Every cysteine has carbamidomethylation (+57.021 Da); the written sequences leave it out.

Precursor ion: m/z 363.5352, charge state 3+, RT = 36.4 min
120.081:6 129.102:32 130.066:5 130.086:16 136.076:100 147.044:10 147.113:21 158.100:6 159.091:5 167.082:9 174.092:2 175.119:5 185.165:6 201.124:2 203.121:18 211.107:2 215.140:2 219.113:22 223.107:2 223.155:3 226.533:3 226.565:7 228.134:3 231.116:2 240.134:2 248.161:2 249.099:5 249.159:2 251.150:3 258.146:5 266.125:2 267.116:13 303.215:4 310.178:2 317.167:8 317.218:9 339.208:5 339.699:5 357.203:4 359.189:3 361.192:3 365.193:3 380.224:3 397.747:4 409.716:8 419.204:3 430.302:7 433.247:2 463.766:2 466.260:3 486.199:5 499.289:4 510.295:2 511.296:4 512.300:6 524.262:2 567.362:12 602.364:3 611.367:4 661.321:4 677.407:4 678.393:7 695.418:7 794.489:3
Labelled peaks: 147.113 -> y1 +K | 317.218 -> y3 +GL | 430.302 -> y4 +I | 567.362 -> y5 +H | 695.418 -> y6 +Q | 794.489 -> y7 +V | 397.747 -> y7(2+) | 129.102 -> y1-H2O | 130.086 -> y1-NH3 | 678.393 -> y6-NH3 | 339.699 -> y6-NH3(2+) | 267.116 -> a2 | 203.121 -> internal-MV-CO | 223.155 -> internal-HI-CO | 228.134 -> internal-VQ | 231.116 -> internal-MV | 251.150 -> internal-HI | 266.125 -> internal-QH | 365.193 -> internal-VQH | 136.076 -> immonium Y
Putative peptide: YMVQHIGLK [99%]
Modified residues: none
Calculated monoisotopic mass: 1087.5848 Da
Mass error: -1.0 ppm
Share of listed intensity explained: 57%
Bonds covered: 6 of 8
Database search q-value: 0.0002
Organism: Fervidobacterium pennivorans
Residues whose order the peaks leave open: Y1-M2, G7-L8

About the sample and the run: The sample was taken from Fervidobacterium pennivorans DSM 9078. Recorded for this sample: strain: DSM 9078; genome: CP003260. The sample was digested using trypsin. The spectra were recorded on Orbitrap Exploris 480.